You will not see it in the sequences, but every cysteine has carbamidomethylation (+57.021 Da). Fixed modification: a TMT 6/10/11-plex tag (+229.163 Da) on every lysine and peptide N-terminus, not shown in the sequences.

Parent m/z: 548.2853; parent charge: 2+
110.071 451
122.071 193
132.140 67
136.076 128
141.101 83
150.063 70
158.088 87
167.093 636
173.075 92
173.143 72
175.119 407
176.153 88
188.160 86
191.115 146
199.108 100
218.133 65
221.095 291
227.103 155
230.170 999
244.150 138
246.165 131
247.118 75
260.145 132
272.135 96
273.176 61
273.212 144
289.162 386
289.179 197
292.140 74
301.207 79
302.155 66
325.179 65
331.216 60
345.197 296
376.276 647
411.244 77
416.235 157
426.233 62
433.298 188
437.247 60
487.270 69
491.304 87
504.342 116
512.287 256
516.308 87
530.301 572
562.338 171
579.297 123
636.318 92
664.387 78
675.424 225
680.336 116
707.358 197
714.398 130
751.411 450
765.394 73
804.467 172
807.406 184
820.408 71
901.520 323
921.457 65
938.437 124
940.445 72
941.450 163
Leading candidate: GEYIDNR (confidence 80%)
Measured neutral mass: 1094.556 Da
Fragment matches:
immonium Y 136.076
y1 175.119
intact tag 230.170
y2-NH3 272.135
y2 289.162
b2 416.235
b3 579.297
y5 680.336
b5 807.406
b6 921.457

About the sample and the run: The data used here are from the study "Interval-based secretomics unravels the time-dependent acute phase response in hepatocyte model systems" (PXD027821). The sample under study is from Homo sapiens. The study measures time-resolved protein secretion of the hepatocyte cell lines HepG2 and HepaRG after acute-phase stimulation with IL1b or IL6, using short serum-free collection windows over several days. It also tests ADAM and matrix metalloprotease inhibitors, such as TAPI-0, for their effect on cell surface shedding. Samples were multiplexed with TMT labels. The sample: material: secretome (cell culture supernatant). Protein digestion was performed with trypsin. Instrument = Q Exactive.